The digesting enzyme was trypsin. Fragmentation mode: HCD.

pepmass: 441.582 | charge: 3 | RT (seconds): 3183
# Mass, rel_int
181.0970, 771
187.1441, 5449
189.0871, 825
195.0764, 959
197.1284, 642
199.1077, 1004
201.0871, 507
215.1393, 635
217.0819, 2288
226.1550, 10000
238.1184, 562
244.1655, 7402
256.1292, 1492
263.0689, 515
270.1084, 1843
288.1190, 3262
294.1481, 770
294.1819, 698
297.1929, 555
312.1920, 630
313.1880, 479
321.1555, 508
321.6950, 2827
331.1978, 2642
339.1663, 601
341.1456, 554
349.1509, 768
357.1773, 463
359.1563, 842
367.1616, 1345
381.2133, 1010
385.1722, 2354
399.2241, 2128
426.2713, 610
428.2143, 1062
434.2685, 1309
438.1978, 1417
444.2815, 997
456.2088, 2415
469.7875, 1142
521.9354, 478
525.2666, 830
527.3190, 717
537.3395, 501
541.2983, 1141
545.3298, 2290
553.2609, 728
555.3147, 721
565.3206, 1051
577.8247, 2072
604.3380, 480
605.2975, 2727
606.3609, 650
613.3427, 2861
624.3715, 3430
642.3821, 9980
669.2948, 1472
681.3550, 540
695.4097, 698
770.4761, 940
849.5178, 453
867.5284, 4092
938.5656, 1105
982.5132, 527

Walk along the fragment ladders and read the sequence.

The neutral mass is 1321.724 Da for the 3+ precursor at m/z 441.582.

y ions: C-terminus first, starting mass water plus a proton (19.018):
y2 244.1655: +225.1477 = perhaps K + P (order unknown)
y3 331.1978: +87.0323 = S
y4 444.2815: +113.0837 = L/I
y5 545.3298: +101.0483 = T
y6 642.3821: +97.0523 = P
y7 770.4761: +128.0940 = K
y8 867.5284: +97.0523 = P
y9 938.5656: +71.0372 = A
Interval from the last y ion to the full peptide (MH+): 384.17 = a gap that this step does not resolve

b ladder as read from the N-terminus, with a proton (1.007) as the base:
b? 256.1292: +255.1219 = a gap that this step does not resolve
b? 385.1722: +129.0430 = E
b? 456.2088: +71.0366 = A
b? 553.2609: +97.0521 = P
b? 681.3550: +128.0941 = K

These steps get as far as <gap 255.1219>EAPKPTLS<gap 225.1477>, leaving the gaps open. L stands for leucine or isoleucine, which have the same mass.

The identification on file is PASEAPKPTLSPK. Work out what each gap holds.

Gap 255.1219 -> PAS (255.122)
Gap 225.1477 -> PK (225.148)
Whole peptide: calculated 1321.724 Da, measured 1321.724.

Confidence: 0.99
Fragment matches: 181.0970 is PT-H2O internal, 187.1441 is TL-CO internal, 189.0871 is SE-CO internal, 197.1284 is TL-H2O internal, 199.1077 is PT internal, 201.0871 is EA internal, 215.1393 is TL internal, 217.0819 is SE internal, 226.1550 is y2-H2O, 238.1184 is b3-H2O, 244.1655 is y2, 256.1292 is b3, 270.1084 is ASE-H2O internal, 288.1190 is ASE internal, 294.1819 is PTL-H2O internal, 297.1929 is APK internal, 312.1920 is PTL internal, 313.1880 is y3-H2O, 321.6950 is y6++, 331.1978 is y3, 357.1773 is a4, 359.1563 is ASEA internal, 367.1616 is b4-H2O, 385.1722 is b4, 399.2241 is PTLS internal, 426.2713 is y4-H2O, 428.2143 is a5, 434.2685 is y8++, 438.1978 is b5-H2O, 444.2815 is y4, 456.2088 is b5, 469.7875 is y9++, 525.2666 is a6, 527.3190 is y5-H2O, 537.3395 is PKPTL internal, 545.3298 is y5, 553.2609 is b6, 577.8247 is y11++, 604.3380 is y12-H2O++, 613.3427 is y12++, 624.3715 is y6-H2O, 642.3821 is y6, 681.3550 is b7, 770.4761 is y7, 849.5178 is y8-H2O, 867.5284 is y8, 938.5656 is y9